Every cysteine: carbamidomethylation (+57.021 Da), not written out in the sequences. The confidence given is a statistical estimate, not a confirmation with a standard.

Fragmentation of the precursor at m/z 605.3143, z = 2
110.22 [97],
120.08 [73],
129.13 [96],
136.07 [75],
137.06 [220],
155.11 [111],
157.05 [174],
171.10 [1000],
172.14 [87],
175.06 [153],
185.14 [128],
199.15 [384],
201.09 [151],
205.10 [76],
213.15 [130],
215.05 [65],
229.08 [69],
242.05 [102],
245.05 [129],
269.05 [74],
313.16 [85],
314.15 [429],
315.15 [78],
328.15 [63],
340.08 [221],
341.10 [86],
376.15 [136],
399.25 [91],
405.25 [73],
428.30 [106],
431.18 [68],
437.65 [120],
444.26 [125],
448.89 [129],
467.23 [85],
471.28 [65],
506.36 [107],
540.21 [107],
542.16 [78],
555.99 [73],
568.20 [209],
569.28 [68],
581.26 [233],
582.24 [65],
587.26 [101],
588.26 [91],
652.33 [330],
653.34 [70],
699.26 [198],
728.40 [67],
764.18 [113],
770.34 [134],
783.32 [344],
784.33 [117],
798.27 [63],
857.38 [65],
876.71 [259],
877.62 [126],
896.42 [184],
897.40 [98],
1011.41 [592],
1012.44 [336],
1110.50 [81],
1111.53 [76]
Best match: VVDLMAHMASK(+8)
Match confidence: firm
Modifications: a heavy SILAC label on K11 | Formula: C45[13C]6H88N12[15N]2O15S2 | Calculated mass: 1208.6137 Da | Mass error: +0.3 ppm | Matched intensity: 55% | Measured neutral mass: 1208.614 Da | Order taken from the database: none
Assigned peaks:
110.22 [97] = ?,
120.08 [73] = ?,
129.13 [96] = ?,
136.07 [75] = ?,
137.06 [220] = y1-H2O,
155.11 [111] = y1,
157.05 [174] = ?,
171.10 [1000] = a2,
172.14 [87] = ?,
175.06 [153] = ?,
185.14 [128] = ?,
199.15 [384] = b2,
201.09 [151] = ?,
205.10 [76] = ?,
213.15 [130] = ?,
215.05 [65] = ?,
229.08 [69] = ?,
242.05 [102] = y2,
245.05 [129] = ?,
269.05 [74] = ?,
313.16 [85] = y3,
314.15 [429] = b3,
315.15 [78] = ?,
328.15 [63] = ?,
340.08 [221] = ?,
341.10 [86] = ?,
376.15 [136] = ?,
399.25 [91] = a4,
405.25 [73] = ?,
428.30 [106] = ?,
431.18 [68] = ?,
437.65 [120] = ?,
444.26 [125] = y4,
448.89 [129] = y8++,
467.23 [85] = ?,
471.28 [65] = ?,
506.36 [107] = y9++,
540.21 [107] = b5-H2O,
542.16 [78] = ?,
555.99 [73] = y10++,
568.20 [209] = ?,
569.28 [68] = ?,
581.26 [233] = y5,
582.24 [65] = y5 M+1,
587.26 [101] = ?,
588.26 [91] = ?,
652.33 [330] = y6,
653.34 [70] = y6 M+1,
699.26 [198] = ?,
728.40 [67] = ?,
764.18 [113] = ?,
770.34 [134] = ?,
783.32 [344] = y7,
784.33 [117] = y7 M+1,
798.27 [63] = ?,
857.38 [65] = ?,
876.71 [259] = ?,
877.62 [126] = ?,
896.42 [184] = y8,
897.40 [98] = ?,
1011.41 [592] = y9,
1012.44 [336] = y9 M+1,
1110.50 [81] = y10,
1111.53 [76] = ?

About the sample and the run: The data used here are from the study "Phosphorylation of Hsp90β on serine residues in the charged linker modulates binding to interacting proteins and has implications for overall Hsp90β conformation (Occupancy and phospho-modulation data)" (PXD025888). Source organism: Homo sapiens. Instrument used: Orbitrap Fusion. Fragments were measured at unit resolution, so match them within 0.5 m/z.